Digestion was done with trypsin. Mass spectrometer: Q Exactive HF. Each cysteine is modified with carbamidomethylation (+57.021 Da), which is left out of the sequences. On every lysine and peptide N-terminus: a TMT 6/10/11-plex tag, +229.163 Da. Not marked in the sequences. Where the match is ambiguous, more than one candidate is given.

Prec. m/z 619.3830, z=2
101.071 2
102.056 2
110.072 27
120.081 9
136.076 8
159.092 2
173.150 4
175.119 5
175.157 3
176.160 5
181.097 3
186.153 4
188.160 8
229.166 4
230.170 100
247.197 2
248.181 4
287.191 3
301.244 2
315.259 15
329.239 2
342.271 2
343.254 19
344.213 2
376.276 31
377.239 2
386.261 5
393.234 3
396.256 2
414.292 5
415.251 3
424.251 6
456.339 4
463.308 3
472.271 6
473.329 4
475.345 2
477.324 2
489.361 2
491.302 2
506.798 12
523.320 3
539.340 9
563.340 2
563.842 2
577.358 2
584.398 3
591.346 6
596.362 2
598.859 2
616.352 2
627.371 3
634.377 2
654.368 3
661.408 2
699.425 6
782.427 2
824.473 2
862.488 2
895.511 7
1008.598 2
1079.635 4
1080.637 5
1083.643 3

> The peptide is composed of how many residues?
7 residues.

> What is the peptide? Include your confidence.
LLGEGYK (95%)

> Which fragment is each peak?
ion	m/z
Imm-E	102.06
Imm-Y	136.08
whole tag	230.17
a1	315.26
b1	343.25
y1	376.28
b2	456.34
y2	539.34
y3	596.36
b5	699.43
y5	782.43
b6	862.49
y6	895.51